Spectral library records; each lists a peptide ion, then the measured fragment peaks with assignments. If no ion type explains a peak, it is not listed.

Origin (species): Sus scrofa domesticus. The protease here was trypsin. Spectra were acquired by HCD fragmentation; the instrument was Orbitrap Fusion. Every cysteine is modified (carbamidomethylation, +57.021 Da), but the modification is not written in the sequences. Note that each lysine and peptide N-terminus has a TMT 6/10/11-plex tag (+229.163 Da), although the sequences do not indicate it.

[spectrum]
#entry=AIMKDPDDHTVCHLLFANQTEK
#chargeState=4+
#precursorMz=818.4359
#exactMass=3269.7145
M/Z	Abund	Ion
110.071	59	imm. H
120.081	8	imm. F
230.170	75	intact tag
270.101	15	int(CH-28)
298.096	12	int(CH)
301.207	11	b1
376.275	59	y1
494.598	9	b9^3
505.318	21	y2
509.312	100	b5^2
528.281	28	b10^3
561.305	9	b11^3
606.365	40	y3
614.647	22	b12^3
615.350	20	b7^2
660.333	41	b13^3
672.864	59	b8^2
698.027	19	b14^3
717.400	11	y4-17
734.423	16	y4
741.393	14	b9^2
782.912	16	b10-18^2
791.916	21	b10^2
832.445	14	b11-18^2
841.450	25	b11^2
848.463	31	y5
912.456	8	b12-18^2
919.501	34	y6
921.466	29	b12^2
1017.613	15	b5
1066.569	32	y7
1179.653	19	y8
Assignment confidence: 99%

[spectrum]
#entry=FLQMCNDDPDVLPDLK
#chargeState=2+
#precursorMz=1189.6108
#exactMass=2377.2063
M/Z	Abund	Ion
213.087	10	int(DP)
230.170	82	intact tag
312.155	6	int(PDV)
349.243	14	a1
376.275	41	y1
377.238	32	b1
462.327	6	a2
489.359	88	y2
490.322	31	b2
505.135	7	int(CNDD)
590.387	7	a3
604.385	4	y3
618.380	51	b3
683.426	4	y4-18
701.438	100	y4
721.423	6	a4
749.419	18	b4
814.520	14	y5
881.455	5	a5
909.452	7	b5
913.589	14	y6
1023.484	7	b6
1125.664	24	y8
1138.517	9	b7
1181.098	4	parent-17^2
1236.509	5	b8-17
1240.688	4	y9
1253.542	25	b8
1465.621	8	b10
Assignment confidence: 99%

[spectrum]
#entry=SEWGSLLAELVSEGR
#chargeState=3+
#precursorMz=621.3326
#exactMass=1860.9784
M/Z	Abund	Ion
158.092	13	y1-17
175.118	23	y1
230.170	100	intact tag
232.140	25	y2
446.244	18	b2
448.215	32	y4
547.282	45	y5
660.366	26	y6
689.346	22	b4
748.382	18	a5
758.365	43	b5-18
776.377	71	b5
789.408	27	y7
860.446	37	y8
871.452	19	b6-18
889.461	60	b6
973.530	12	y9
1002.545	15	b7
Assignment confidence: 99%